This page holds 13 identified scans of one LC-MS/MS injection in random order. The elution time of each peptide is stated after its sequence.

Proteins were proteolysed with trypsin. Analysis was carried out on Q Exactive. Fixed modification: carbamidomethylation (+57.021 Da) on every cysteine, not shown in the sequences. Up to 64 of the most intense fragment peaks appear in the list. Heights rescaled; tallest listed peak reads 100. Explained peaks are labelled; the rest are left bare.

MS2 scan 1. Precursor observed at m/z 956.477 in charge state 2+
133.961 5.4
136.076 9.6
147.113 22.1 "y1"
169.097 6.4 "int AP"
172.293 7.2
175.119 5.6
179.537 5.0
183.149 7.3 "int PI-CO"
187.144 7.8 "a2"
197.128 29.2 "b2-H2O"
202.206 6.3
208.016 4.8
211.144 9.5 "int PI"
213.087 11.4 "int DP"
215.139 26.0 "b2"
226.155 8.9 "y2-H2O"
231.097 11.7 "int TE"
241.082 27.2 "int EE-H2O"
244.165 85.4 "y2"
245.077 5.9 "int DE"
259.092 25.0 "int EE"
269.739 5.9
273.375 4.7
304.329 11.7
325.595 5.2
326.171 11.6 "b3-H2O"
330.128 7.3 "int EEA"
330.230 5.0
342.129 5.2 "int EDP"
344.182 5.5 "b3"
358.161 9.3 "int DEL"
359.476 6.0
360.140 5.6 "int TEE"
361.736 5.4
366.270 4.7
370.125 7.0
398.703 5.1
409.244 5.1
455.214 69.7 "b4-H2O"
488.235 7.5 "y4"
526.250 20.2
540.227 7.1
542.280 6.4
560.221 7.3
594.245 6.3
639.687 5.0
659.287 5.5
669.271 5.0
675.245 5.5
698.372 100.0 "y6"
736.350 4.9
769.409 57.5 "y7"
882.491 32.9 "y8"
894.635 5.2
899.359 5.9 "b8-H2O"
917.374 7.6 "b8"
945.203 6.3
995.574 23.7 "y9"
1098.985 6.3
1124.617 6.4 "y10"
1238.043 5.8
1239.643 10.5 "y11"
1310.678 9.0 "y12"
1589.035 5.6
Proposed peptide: LTEEEADELLAPIEDPK [0.99]
Retention time: 84.3 min

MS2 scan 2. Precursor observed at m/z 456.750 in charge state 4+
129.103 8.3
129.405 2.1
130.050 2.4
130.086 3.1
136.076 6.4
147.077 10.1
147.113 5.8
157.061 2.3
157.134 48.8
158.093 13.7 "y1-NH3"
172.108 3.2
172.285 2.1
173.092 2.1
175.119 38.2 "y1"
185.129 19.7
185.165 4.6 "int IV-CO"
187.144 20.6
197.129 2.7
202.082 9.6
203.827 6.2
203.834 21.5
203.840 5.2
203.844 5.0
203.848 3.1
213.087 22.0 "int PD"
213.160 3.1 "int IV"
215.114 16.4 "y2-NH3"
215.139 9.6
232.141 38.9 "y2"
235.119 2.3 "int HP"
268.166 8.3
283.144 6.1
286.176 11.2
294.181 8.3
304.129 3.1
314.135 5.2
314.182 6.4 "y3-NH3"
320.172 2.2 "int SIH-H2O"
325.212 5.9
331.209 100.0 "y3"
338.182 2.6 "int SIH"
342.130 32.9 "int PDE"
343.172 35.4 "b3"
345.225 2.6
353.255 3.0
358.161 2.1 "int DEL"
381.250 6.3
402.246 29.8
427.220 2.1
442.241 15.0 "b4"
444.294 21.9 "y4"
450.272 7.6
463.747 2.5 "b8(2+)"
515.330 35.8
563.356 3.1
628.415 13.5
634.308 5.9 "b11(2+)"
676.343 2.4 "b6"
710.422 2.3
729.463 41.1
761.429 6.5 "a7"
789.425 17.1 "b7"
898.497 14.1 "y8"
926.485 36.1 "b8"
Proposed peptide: RADVFSIHPDELIVGR [0.99]
Probably co-isolated: AITILGLGR (2+, m/z 457.30): 185.129 = b2, 286.176 = b3, 345.225 = y3, 402.246 = y4, 515.330 = y5, 628.415 = y6, 729.463 = y7
Retention time: 73.8 min

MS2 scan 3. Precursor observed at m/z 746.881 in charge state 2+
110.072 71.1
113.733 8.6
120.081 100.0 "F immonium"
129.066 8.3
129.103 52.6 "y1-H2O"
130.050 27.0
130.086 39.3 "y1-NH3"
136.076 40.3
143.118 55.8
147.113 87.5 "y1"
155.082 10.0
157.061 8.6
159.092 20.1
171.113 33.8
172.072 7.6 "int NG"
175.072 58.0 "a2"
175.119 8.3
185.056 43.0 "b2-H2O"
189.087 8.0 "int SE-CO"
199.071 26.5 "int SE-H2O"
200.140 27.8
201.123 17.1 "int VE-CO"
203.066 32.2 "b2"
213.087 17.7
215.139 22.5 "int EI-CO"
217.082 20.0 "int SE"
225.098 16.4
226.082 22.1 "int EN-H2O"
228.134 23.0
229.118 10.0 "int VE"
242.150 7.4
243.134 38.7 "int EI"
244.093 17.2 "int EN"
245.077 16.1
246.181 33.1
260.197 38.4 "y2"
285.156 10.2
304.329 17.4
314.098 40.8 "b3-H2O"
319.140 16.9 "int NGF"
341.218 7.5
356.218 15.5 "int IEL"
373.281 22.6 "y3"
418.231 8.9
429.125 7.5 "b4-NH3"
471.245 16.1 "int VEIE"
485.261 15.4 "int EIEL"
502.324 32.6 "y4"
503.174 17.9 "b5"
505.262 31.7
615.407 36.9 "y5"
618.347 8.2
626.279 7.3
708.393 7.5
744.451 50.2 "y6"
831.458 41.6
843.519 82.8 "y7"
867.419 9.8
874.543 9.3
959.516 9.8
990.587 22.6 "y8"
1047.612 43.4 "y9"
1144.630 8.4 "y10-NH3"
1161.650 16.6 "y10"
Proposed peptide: DSENGFVEIELLK [0.99]
Retention time: 85.7 min

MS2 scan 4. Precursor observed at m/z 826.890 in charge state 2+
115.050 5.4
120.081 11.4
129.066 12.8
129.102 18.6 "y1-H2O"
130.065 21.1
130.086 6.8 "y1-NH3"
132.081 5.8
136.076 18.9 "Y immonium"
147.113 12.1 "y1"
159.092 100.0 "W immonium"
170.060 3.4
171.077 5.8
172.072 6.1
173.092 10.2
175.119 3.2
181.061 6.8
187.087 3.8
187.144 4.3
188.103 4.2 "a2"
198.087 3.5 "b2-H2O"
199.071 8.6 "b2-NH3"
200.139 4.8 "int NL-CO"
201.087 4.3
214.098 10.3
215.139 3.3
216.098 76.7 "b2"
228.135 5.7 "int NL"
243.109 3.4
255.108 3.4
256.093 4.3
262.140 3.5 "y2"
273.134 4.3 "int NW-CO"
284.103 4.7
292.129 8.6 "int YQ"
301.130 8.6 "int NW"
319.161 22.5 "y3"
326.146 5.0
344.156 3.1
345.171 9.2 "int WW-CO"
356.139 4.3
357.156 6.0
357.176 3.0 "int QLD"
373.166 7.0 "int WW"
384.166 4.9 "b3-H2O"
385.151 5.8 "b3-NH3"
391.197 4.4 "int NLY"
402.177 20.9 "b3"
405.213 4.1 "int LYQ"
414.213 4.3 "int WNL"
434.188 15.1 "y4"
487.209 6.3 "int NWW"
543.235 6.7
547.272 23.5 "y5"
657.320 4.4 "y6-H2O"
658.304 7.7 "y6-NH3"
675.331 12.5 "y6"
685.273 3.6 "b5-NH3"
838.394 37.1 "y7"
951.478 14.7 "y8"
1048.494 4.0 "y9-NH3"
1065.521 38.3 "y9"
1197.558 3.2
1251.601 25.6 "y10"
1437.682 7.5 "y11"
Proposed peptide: TNWWNLYQLDGDK [0.99]
Retention time: 88.4 min

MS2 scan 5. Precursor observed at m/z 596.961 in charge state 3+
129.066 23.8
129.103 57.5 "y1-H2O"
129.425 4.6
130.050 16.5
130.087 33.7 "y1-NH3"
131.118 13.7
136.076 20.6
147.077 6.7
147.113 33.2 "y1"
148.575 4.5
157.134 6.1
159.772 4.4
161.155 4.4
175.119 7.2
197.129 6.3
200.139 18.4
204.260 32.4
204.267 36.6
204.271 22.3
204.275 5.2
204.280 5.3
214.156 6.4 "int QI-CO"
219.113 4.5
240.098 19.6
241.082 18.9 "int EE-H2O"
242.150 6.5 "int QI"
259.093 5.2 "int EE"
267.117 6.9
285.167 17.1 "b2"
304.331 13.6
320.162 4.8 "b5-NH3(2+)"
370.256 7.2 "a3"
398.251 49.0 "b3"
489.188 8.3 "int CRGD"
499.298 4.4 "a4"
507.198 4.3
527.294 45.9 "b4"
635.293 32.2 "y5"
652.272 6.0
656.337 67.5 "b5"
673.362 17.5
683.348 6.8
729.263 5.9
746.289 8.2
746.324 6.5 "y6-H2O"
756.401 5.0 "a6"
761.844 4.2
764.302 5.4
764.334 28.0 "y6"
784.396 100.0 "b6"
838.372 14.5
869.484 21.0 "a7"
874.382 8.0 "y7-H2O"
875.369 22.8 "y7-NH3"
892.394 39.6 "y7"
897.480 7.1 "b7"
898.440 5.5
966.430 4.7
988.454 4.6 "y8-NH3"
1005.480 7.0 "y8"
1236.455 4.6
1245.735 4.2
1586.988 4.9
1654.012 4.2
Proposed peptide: RQIEEQLQECRGDK [0.99]
Retention time: 32.3 min

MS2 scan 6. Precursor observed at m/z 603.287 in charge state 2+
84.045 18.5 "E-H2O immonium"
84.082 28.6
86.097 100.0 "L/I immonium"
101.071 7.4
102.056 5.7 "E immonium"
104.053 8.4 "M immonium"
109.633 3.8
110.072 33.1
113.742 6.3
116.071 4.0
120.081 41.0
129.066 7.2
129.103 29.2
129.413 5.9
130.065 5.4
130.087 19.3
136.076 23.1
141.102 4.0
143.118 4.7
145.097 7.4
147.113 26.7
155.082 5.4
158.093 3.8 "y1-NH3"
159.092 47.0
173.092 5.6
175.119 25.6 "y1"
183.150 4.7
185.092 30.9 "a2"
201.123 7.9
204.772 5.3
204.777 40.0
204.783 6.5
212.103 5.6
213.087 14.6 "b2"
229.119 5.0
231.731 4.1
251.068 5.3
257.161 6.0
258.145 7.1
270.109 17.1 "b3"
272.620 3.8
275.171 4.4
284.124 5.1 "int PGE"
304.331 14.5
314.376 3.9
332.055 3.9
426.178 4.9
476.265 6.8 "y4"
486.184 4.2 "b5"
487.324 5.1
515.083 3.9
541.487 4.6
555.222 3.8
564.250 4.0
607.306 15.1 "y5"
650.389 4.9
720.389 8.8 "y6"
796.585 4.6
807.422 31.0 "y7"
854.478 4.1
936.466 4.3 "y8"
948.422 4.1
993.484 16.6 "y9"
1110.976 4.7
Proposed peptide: DPGESIMGLMR [0.99]
Retention time: 77.9 min

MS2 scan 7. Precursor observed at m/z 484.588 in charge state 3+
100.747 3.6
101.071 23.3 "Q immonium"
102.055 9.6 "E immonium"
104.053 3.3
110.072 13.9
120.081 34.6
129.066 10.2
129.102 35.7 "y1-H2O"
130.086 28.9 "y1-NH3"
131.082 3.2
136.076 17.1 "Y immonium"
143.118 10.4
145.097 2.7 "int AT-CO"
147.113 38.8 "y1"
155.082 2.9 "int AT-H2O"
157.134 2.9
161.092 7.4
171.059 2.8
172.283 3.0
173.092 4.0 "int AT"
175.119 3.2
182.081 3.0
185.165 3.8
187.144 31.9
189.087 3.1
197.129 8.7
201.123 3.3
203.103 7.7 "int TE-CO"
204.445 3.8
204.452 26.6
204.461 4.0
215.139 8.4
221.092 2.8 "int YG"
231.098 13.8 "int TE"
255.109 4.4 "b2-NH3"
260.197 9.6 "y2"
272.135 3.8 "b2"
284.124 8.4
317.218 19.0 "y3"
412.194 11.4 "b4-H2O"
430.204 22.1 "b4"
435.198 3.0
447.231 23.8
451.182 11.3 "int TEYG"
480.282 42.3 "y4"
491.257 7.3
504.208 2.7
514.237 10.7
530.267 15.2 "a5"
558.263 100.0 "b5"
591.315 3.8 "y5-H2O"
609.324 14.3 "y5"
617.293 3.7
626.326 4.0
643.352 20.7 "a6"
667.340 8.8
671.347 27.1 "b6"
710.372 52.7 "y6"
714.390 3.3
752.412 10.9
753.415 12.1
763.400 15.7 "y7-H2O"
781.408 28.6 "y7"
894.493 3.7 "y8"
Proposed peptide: DRGTQLATEYGIK [0.99]
Retention time: 51.3 min

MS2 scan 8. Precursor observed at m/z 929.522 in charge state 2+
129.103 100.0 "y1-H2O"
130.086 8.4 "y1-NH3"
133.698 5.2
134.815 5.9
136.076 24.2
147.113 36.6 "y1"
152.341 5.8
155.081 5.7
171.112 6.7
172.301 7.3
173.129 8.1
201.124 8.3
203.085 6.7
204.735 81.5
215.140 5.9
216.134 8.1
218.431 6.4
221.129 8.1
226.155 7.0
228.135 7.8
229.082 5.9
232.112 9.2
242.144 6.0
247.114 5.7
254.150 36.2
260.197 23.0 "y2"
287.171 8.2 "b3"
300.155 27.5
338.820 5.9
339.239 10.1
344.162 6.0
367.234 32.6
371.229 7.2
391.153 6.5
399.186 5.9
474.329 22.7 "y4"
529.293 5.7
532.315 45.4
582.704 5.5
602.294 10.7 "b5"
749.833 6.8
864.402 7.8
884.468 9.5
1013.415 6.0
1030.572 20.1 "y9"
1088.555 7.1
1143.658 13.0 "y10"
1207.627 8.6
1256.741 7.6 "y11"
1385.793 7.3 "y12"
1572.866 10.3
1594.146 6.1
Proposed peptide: ASKWELLNLDVDTILK [0.99]
Retention time: 96.4 min

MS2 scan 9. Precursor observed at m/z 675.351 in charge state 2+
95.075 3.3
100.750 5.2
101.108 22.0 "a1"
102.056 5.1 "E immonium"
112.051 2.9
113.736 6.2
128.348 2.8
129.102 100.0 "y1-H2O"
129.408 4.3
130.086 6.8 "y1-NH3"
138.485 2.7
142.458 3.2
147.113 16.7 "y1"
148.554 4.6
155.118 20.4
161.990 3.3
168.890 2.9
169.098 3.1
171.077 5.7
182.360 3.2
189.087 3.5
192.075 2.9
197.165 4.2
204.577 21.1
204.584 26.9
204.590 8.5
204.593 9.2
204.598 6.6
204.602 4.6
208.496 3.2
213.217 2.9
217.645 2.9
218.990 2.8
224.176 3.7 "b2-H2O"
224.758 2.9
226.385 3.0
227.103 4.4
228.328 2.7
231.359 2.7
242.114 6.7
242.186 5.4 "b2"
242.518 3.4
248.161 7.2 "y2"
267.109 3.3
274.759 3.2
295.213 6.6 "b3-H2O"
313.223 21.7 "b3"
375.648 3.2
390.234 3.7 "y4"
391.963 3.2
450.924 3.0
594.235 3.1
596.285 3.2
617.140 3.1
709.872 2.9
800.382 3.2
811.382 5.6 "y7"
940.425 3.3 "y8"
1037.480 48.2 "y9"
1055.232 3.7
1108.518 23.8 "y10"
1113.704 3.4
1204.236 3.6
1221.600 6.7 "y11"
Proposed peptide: KLAPEYEEAATK [0.99]
Retention time: 34.7 min

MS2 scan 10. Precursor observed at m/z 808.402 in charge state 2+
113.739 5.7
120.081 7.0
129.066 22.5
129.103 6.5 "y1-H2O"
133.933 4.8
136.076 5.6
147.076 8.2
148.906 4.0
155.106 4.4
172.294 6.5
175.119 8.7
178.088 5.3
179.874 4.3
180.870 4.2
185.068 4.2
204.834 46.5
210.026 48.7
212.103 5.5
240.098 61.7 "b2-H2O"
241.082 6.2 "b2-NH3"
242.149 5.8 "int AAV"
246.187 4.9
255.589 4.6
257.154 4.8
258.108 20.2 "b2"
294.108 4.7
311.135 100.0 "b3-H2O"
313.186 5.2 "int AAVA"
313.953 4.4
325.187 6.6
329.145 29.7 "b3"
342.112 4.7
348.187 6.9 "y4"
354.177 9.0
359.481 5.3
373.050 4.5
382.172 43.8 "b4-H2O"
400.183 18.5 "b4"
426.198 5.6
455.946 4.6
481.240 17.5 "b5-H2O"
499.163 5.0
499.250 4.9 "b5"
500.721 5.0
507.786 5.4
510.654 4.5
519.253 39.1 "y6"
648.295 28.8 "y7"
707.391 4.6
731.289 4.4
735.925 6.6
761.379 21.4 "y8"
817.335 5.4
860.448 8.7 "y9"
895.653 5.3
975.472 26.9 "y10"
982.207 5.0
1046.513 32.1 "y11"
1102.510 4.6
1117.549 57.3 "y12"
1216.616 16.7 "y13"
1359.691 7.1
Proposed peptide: EQAAVAADVIEGNGGSK [0.99]
Retention time: 48.8 min

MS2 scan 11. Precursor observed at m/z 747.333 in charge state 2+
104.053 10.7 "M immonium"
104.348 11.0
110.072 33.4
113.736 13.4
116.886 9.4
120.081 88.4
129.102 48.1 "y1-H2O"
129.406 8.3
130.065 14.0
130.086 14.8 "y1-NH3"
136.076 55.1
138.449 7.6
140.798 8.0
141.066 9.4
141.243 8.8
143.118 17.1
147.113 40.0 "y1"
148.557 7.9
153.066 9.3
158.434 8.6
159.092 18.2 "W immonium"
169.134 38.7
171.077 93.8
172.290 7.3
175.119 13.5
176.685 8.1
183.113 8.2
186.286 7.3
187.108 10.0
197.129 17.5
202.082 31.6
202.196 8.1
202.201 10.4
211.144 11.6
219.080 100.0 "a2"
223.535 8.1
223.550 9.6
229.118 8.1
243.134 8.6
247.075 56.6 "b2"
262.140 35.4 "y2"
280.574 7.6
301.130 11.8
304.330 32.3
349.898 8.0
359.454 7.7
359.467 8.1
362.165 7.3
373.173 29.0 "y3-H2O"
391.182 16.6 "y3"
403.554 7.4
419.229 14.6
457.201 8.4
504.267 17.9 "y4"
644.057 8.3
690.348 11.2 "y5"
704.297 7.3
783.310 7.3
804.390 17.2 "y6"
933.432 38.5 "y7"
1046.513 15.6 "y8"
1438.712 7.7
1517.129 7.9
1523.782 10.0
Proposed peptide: DMSNLENWLEDK [0.99]
Retention time: 88.9 min

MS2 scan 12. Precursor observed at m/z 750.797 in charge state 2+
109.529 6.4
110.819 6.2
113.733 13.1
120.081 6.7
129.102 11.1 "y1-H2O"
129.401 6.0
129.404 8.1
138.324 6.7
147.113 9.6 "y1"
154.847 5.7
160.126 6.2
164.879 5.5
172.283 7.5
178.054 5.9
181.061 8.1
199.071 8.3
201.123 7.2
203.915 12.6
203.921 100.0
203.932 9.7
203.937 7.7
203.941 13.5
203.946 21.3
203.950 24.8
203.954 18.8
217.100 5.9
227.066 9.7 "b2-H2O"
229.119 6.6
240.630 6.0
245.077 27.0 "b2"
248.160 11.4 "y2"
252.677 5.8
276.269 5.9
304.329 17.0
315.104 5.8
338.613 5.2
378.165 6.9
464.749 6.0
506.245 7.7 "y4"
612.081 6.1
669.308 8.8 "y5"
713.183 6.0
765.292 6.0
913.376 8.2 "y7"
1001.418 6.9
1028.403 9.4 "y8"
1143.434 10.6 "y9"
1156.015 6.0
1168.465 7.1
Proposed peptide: EDLDDDEYEETK [0.99]
Retention time: 39.4 min

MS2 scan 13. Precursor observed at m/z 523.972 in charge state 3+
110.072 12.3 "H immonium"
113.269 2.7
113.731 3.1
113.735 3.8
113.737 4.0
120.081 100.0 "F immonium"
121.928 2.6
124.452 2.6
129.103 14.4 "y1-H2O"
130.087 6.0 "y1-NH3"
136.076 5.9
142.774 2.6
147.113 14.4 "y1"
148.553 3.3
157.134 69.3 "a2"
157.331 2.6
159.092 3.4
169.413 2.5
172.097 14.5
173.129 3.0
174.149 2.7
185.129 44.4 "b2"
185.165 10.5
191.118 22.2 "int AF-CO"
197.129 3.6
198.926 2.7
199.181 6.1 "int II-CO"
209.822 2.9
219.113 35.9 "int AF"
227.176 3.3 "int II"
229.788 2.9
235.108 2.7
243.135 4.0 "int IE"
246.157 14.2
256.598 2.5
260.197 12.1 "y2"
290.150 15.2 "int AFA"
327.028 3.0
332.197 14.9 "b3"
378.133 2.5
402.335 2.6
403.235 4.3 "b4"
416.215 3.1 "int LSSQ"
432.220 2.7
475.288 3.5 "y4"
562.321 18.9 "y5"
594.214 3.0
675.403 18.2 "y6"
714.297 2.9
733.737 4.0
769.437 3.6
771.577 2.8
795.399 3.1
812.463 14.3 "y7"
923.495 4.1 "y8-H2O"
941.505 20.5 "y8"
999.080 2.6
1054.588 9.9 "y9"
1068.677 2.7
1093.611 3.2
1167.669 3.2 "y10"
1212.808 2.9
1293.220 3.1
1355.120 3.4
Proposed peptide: LAFAIIEHLSSQLK [0.99]
Retention time: 90.2 min